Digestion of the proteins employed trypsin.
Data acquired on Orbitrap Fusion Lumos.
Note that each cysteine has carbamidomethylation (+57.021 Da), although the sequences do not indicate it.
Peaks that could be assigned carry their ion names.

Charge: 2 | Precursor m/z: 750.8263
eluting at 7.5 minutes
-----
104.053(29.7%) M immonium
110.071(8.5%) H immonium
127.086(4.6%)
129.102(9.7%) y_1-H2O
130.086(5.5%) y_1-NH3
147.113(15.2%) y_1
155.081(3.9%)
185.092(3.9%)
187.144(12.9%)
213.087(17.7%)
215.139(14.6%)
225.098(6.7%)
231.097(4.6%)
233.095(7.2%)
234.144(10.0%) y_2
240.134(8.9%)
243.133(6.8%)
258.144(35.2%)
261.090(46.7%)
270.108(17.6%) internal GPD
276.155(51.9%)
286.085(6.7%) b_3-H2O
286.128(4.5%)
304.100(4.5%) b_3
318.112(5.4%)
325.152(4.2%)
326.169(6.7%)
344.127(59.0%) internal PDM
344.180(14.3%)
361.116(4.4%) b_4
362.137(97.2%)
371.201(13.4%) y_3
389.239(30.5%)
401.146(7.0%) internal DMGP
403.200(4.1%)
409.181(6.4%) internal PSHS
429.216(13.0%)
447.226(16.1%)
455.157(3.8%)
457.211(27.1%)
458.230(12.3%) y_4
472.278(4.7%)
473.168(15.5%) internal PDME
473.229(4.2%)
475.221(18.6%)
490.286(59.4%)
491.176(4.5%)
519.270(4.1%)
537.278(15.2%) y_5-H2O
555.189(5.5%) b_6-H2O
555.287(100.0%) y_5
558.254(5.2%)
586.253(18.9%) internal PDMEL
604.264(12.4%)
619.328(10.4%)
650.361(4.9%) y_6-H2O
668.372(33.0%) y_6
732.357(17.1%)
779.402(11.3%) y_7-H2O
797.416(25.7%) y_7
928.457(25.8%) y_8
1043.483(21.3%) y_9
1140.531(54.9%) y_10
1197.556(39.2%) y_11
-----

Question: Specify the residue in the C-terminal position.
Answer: Lysine, K.

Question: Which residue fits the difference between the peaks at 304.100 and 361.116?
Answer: Peak-to-peak difference 57.016; matches glycine (G), residue mass 57.021.

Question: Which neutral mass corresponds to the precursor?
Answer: In daltons, 1499.638, from (m/z − 1.00728) × 2.

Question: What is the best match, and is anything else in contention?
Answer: GDMGPDMELPSHSK, almost certain

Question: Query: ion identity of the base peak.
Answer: What appears at m/z 555.287 is y_5, namely the last 5 residues (PSHSK), charge 1+.

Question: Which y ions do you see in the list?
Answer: y1, y2, y3, y4, y5, y6, y7, y8, y9, y10 and y11.